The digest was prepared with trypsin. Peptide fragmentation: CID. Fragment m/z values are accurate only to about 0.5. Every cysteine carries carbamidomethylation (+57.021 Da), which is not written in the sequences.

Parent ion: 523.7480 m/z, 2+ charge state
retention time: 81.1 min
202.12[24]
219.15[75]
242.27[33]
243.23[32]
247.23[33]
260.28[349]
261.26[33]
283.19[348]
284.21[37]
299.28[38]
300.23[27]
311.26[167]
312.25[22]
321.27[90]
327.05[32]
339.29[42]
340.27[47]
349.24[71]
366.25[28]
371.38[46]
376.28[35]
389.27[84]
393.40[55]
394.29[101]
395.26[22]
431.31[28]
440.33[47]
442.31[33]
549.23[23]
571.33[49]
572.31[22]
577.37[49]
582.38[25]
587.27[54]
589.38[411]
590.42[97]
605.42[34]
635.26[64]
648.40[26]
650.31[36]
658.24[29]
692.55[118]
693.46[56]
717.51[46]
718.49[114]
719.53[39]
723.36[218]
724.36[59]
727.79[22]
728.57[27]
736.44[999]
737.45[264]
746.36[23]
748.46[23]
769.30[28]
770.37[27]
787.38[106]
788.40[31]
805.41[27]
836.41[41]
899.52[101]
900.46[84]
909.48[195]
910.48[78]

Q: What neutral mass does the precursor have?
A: 1045.481 Da, found by subtracting 1.00728 from the m/z and multiplying the difference by 2.

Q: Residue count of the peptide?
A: A total of 8 residues.

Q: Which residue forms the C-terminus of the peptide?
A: Lysine [K].

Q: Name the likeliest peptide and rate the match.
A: M(ox)YFEAELK
Match probability: 99%

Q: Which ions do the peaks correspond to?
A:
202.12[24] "?"
219.15[75] "?"
242.27[33] "y2-H2O"
243.23[32] "?"
247.23[33] "?"
260.28[349] "y2"
261.26[33] "?"
283.19[348] "a2"
284.21[37] "?"
299.28[38] "?"
300.23[27] "?"
311.26[167] "b2"
312.25[22] "?"
321.27[90] "?"
327.05[32] "?"
339.29[42] "?"
340.27[47] "?"
349.24[71] "?"
366.25[28] "?"
371.38[46] "y3-H2O"
376.28[35] "?"
389.27[84] "y3"
393.40[55] "?"
394.29[101] "?"
395.26[22] "?"
431.31[28] "?"
440.33[47] "?"
442.31[33] "y4-H2O"
549.23[23] "?"
571.33[49] "y5-H2O"
572.31[22] "?"
577.37[49] "?"
582.38[25] "?"
587.27[54] "b4"
589.38[411] "y5"
590.42[97] "y5 isotope"
605.42[34] "?"
635.26[64] "?"
648.40[26] "?"
650.31[36] "?"
658.24[29] "b5"
692.55[118] "?"
693.46[56] "?"
717.51[46] "?"
718.49[114] "y6-H2O"
719.53[39] "y6-H2O isotope"
723.36[218] "?"
724.36[59] "?"
727.79[22] "?"
728.57[27] "?"
736.44[999] "y6"
737.45[264] "y6 isotope"
746.36[23] "?"
748.46[23] "?"
769.30[28] "b6-H2O"
770.37[27] "?"
787.38[106] "b6"
788.40[31] "b6 isotope"
805.41[27] "?"
836.41[41] "?"
899.52[101] "y7"
900.46[84] "b7"
909.48[195] "?"
910.48[78] "?"

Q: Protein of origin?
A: Acetyl-CoA carboxylase biotin carboxyl carrier protein subunit (AZI86_06350, A0A150WQA4, Bdellovibrio bacteriovorus), residues 1 to 8; the same sequence is also encoded elsewhere (other genes: 1).

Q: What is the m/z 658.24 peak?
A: The ion at m/z 658.24 is b5, corresponding to the first 5 residues (MYFEA), charge 1+.

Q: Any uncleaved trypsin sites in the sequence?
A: No missed sites.

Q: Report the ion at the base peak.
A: The signal at m/z 736.44 is annotated y6: the last 6 residues (FEAELK), charge 1+.